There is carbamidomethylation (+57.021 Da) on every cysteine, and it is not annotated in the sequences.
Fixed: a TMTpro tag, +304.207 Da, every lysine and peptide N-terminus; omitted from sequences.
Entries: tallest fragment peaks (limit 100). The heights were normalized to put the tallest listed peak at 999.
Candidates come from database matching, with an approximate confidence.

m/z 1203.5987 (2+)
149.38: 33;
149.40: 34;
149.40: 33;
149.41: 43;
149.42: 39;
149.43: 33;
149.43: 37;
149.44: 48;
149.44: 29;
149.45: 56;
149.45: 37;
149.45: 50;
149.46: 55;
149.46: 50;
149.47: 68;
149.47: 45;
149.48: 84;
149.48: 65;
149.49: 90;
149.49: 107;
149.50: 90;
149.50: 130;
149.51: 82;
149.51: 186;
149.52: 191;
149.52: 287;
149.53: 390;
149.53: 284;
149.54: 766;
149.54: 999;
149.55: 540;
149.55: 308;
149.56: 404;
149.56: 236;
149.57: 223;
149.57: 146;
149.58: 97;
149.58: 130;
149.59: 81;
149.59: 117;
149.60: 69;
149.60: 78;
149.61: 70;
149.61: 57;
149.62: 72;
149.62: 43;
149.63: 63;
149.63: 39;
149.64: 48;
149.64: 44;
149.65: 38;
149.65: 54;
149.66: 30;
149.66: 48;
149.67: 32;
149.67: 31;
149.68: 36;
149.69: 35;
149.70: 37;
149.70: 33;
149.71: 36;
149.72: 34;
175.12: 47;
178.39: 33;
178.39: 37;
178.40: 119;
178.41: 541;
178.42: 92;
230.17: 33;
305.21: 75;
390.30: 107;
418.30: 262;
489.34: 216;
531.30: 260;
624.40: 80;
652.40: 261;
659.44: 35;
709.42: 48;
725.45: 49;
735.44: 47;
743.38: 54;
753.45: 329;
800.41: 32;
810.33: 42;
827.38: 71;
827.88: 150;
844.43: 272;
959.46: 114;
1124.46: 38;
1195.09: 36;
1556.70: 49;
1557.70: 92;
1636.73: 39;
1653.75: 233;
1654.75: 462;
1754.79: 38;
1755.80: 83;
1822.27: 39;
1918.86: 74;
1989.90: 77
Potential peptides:
- LAYTPPQEQDDTPDWVAR 0.99
Elemental formula: C101[13C]7H161N25[15N]2O35
Calculated monoisotopic mass: 2405.1824 Da
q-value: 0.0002
Source protein: Amidophosphoribosyltransferase (PPAT, Q06203)
Location: 155-172
Termini: one end was not made by the enzyme
Order not fixed by the main ion series: P6-D10, P13-D14, W15-A17
Fragment assignments: y1 at 175.12, tag ion at 305.21, a1 at 390.30, b1 at 418.30, b2 at 489.34, y4 at 531.30, a3 at 624.40, b3 at 652.40, a4 at 725.45, b4-18 at 735.44, y6 at 743.38, b4 at 753.45, y14(2+) at 827.38, y7 at 844.43, y8 at 959.46, precursor-17(2+) at 1195.09, y13 at 1556.70, y13 isotope at 1557.70, y14-17 at 1636.73, y14 at 1653.75, y14 isotope at 1654.75, y15 at 1754.79

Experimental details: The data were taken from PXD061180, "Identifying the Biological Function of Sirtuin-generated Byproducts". In terms of species, the sample is from Homo sapiens. Experimental condition: strain: HCT116; material: cell lysate; extract: soluble fraction after 48-58 °C heat gradient; multiplexed treatments: water control, O-acetyl-ADP-ribose, ADP-ribose, nicotinamide, NAD, AMP (1 mM each). Proteins were digested with trypsin. Data were collected with HCD fragmentation on Orbitrap Fusion Lumos.